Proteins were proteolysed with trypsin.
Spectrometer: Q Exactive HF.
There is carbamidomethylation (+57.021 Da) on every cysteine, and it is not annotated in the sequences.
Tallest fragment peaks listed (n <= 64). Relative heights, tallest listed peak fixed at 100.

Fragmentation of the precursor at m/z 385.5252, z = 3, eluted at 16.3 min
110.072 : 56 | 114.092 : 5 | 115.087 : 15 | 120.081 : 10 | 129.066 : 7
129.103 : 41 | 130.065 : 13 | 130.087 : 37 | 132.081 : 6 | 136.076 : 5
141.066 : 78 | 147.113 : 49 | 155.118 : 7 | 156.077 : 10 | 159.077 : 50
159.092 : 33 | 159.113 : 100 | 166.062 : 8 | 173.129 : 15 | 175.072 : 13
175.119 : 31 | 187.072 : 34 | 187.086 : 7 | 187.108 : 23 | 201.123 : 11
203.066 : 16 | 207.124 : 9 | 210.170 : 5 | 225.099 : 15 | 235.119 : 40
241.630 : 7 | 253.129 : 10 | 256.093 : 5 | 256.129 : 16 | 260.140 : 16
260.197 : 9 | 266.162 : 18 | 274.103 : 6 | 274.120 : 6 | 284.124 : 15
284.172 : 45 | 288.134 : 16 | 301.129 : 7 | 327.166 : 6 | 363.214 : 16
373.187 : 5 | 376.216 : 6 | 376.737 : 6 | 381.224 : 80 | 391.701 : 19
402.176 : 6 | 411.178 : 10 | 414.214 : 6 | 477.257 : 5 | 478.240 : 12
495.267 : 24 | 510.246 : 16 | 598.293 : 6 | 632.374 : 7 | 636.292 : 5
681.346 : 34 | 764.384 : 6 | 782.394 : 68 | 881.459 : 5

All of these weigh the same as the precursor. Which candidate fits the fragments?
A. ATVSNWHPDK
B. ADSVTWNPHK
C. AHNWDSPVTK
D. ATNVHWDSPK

The answer is B, ADSVTWNPHK. A count of matched b and y ions gives 1 for A, 10 for B, 2 for C and 1 for D.

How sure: high
Fragment ions: 110.072 is imm(H) | 129.103 is y1-H2O | 130.087 is y1-NH3 | 147.113 is y1 | 159.077 is a2 | 159.092 is imm(W) | 159.113 is SV-CO internal | 173.129 is VT-CO internal | 175.072 is DS-CO internal | 187.072 is b2 | 187.108 is SV internal | 201.123 is VT internal | 203.066 is DS internal | 207.124 is PH-CO internal | 235.119 is PH internal | 256.093 is b3-H2O | 260.140 is TW-CO internal | 266.162 is y2-H2O | 274.103 is b3 | 284.172 is y2 | 288.134 is TW internal | 301.129 is WN internal | 363.214 is y3-H2O | 381.224 is y3 | 391.701 is y6++ | 402.176 is TWN internal | 477.257 is y4-H2O | 478.240 is y4-NH3 | 495.267 is y4 | 681.346 is y5 | 764.384 is y6-H2O | 782.394 is y6 | 881.459 is y7